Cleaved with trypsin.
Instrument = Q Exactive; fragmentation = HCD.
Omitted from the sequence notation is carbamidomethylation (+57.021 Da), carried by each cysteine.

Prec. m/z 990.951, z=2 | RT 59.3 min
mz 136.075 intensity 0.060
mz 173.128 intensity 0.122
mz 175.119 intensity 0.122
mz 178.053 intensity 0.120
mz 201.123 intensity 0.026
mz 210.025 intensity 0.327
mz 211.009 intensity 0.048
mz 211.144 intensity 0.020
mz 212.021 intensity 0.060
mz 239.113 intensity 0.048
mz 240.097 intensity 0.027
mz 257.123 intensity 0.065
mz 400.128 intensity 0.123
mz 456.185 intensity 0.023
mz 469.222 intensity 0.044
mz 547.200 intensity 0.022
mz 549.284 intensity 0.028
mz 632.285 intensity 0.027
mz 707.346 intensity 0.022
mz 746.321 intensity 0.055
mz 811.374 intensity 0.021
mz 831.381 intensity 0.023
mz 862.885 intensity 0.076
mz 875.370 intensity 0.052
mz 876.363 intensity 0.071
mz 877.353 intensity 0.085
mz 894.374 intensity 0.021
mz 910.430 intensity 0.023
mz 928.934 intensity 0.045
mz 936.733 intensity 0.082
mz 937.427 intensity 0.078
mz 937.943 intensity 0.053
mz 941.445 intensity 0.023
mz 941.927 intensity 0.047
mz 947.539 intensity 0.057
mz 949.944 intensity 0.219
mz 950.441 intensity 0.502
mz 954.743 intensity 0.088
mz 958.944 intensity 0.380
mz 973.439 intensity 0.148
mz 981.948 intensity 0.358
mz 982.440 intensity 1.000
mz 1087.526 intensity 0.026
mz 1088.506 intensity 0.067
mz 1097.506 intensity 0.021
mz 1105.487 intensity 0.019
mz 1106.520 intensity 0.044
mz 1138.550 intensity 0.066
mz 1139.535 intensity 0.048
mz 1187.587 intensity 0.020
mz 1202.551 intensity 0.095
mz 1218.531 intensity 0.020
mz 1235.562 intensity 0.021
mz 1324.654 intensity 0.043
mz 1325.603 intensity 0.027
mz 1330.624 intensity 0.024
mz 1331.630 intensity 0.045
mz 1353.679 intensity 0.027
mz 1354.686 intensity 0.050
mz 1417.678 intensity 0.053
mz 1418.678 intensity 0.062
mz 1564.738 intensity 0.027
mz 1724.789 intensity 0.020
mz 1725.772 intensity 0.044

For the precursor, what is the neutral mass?
With 1.00728 as the proton mass, (m/z − 1.00728) × 2 = 1979.887 Da.

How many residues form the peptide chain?
Length: 15 residues.

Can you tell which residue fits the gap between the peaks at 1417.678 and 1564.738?
The gap is 147.060, which matches phenylalanine (F), residue mass 147.068.

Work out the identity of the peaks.
175.119 -> y1 +R; 469.222 -> y3 +FM(+15.99); 632.285 -> y4 +Y; 746.321 -> y5 +N; 875.370 -> y6 +E; 1087.526 -> y8 +IV; 1202.551 -> y9 +D; 1330.624 -> y10 +K; 1417.678 -> y11 +S; 1564.738 -> y12 +F; 1724.789 -> y13 +C; 862.885 -> y13 2+; 257.123 -> b2 +QQ; 894.374 -> b7; 1106.520 -> b9 +IV; 1235.562 -> b10 +E; 811.374 -> y6-CH4SO; 1138.550 -> y9-CH4SO; 1353.679 -> y11-CH4SO; 239.113 -> b2-H2O; 240.097 -> b2-NH3; 400.128 -> b3-NH3; 547.200 -> b4-NH3; 876.363 -> b7-H2O; 877.353 -> b7-NH3; 1088.506 -> b9-H2O; 1218.531 -> b10-NH3; 958.944 -> precursor-CH4SO 2+; 981.948 -> precursor-H2O 2+; 982.440 -> precursor-NH3 2+; 136.075 -> Y immonium; 1418.678 -> y11 13C

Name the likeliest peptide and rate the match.
QQCFSKDIVENYFM(+15.99)R
Est. probability: 0.99

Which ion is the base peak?
Ion precursor-NH3 2+ is the peak at m/z 982.440: the whole peptide after loss of ammonia.